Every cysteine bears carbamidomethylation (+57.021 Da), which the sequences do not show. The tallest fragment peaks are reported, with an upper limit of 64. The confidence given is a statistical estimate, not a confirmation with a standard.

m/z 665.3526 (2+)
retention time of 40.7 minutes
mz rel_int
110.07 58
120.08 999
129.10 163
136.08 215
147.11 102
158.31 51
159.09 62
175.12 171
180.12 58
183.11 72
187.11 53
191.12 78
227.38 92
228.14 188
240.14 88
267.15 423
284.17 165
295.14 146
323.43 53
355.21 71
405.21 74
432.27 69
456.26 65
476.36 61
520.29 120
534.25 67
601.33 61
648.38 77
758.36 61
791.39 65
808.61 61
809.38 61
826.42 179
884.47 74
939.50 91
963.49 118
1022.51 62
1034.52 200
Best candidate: GAVYLCPLTAHK 99%
Monoisotopic mass: 1328.6911 Da; Precursor error: -0.3 ppm; Explained intensity: 41%; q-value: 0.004; From protein: Integrin alpha-3 (ITGA3, P26006); Location: 89-100; Precursor neutral mass: 1328.691 Da; Specificity: one end was not made by the enzyme; Order taken from the database: G1-A2, C6-L8
Annotated peaks: 147.11 y1; 284.17 y2; 355.21 y3; 456.26 y4; 826.42 y7; 939.50 y8; 601.33 y10²⁺; 228.14 b3; 129.10 y1-H2O; 267.15 y2-NH3; 648.38 y6-H2O; 520.29 internal PLTAH; 110.07 H immonium; 136.08 Y immonium

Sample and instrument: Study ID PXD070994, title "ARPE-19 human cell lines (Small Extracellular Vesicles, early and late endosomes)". Organism of origin: Homo sapiens. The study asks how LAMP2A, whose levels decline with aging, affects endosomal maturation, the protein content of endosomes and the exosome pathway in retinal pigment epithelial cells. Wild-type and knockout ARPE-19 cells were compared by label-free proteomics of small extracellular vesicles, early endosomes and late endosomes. Recorded for this sample: strain: ARPE-19; material: late endosomes; genotype: wild type. Digest: trypsin. Which instrument? Q Exactive HF.